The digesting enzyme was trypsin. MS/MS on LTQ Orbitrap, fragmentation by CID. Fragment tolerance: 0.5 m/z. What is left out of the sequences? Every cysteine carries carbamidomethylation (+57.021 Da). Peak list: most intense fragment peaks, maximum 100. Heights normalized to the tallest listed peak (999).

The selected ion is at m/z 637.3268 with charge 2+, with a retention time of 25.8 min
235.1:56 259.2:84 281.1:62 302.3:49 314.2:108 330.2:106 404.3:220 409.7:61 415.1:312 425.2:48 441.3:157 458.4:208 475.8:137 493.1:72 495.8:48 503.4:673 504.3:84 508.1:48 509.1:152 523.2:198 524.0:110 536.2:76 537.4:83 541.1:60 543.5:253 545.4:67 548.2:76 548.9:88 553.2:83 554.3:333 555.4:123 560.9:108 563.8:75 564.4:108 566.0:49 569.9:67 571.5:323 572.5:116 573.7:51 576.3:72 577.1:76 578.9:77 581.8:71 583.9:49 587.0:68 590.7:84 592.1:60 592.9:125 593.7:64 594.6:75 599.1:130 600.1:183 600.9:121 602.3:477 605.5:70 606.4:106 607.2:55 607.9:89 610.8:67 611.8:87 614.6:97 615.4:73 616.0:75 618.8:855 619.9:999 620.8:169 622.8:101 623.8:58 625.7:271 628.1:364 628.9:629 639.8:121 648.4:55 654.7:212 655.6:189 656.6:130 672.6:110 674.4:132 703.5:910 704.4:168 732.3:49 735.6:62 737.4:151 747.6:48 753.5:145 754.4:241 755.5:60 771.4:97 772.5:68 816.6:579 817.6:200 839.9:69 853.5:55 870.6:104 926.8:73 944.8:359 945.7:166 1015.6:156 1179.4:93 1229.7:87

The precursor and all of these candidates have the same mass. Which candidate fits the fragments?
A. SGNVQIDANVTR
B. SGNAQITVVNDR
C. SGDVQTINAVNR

Best fit: B
Compare the matched b and y ions: 6 for A, 16 for B and 4 for C.

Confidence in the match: very high, 99%
What each peak is:
- b_3, 259.2
- a_4, 302.3
- b_4, 330.2
- y_3, 404.3
- b_5-NH3, 441.3
- b_5, 458.4
- y_4, 503.4
- y_4 M+1, 504.3
- b_6-NH3, 554.3
- b_6-NH3 M+1, 555.4
- b_6, 571.5
- b_6 M+1, 572.5
- y_5, 602.3
- precursor-H2O^2, 628.1
- b_7, 672.6
- y_6, 703.5
- y_6 M+1, 704.4
- b_8-H2O, 753.5
- b_8-NH3, 754.4
- b_8-NH3 M+1, 755.5
- b_8, 771.4
- y_7, 816.6
- y_7 M+1, 817.6
- b_9-NH3, 853.5
- b_9, 870.6
- y_8, 944.8
- y_8 M+1, 945.7
- y_9, 1015.6